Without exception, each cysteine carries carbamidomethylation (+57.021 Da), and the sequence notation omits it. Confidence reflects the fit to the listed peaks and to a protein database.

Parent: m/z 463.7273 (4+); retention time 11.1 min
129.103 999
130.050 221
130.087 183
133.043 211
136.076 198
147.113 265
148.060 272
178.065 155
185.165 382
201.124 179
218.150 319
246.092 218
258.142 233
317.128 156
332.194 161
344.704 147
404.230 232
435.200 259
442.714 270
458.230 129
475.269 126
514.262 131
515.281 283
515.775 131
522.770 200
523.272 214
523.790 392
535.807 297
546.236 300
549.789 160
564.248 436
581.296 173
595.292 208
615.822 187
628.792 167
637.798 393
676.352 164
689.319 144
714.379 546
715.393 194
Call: KFQAPARETCVECQK
Conf.: 0.99
Mods: only the fixed ones; Calculated mass: 1850.8767 Da; Share of listed intensity explained: 39%; Protein: LIM domain and actin-binding protein 1 (LIMA1, Q9UHB6); Location: 381-395; Species: Homo sapiens; Measured neutral mass: 1850.880 Da; Order not fixed by the main ion series: K1-Q3, P5-T9, C13-Q14
Assignments: 147.113 is y1, 435.200 is y3, 564.248 is y4, 689.319 is y11 2+, 404.230 is b3, 475.269 is b4, 515.281 is b9 2+, 595.292 is b10 2+, 129.103 is y1-H2O, 130.087 is y1-NH3, 258.142 is y2-NH3, 546.236 is y4-H2O, 133.043 is immonium C(cam)

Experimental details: The sample derives from Homo sapiens. Experimental condition: material: cell-derived xenograft tumor; extract: HA-agarose immunoprecipitate, tryptic digest. Proteins were cut into peptides with trypsin. The fragmentation method was HCD, and the measurements were made on Q Exactive HF.